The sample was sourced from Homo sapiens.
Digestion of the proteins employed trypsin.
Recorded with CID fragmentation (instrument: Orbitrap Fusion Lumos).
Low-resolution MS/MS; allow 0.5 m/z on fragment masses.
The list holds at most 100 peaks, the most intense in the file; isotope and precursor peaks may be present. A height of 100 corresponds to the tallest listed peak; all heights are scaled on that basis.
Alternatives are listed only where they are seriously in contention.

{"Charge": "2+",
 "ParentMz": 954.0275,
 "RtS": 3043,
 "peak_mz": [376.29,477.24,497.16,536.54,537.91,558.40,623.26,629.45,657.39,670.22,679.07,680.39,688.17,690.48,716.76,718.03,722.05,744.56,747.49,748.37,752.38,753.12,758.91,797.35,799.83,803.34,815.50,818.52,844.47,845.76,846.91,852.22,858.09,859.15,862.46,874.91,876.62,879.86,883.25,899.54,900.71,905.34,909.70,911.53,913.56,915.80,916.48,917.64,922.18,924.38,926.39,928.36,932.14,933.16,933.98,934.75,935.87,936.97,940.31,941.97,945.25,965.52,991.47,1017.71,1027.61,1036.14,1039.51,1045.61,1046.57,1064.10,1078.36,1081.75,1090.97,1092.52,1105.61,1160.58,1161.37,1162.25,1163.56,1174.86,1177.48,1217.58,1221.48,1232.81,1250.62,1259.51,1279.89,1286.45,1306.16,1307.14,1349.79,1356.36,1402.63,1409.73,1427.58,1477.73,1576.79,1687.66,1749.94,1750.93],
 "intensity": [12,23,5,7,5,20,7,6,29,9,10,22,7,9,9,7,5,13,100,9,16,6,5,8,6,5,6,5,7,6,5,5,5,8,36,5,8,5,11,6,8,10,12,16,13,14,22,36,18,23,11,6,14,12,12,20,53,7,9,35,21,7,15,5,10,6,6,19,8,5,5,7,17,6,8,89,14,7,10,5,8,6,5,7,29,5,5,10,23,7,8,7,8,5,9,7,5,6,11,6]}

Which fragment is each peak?
y1 376.29; y2 477.24; b3 or y3-H2O 558.40; a4 629.45; b4 657.39; y4 690.48; b5 744.56; y5 747.49; y5 13C 748.37; b6 815.50; y6-H2O 844.47; y6 862.46; b7-NH3 899.54; b7 916.48; prec-H2O 2+ 945.25; y7 991.47; b8-H2O 1027.61; b8 1045.61; b8 13C 1046.57; y8 1092.52; b9 1160.58; y9 1163.56; b10 1217.58; y10 1250.62; y11 1349.79; y12 1477.73; y13 1576.79

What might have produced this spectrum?
(+229.16)-TVQVSATEDGNVTK(+229.16)
Conf.: very strong, 99%

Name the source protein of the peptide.
Gasdermin-E (GSDME, O60443), residues 190 to 203.

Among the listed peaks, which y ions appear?
y1, y2, y4, y5, y6, y7, y8, y9, y10, y11, y12 and y13.

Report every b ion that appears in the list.
b4, b5, b6, b7, b8, b9 and b10.

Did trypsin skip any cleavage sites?
Zero missed sites.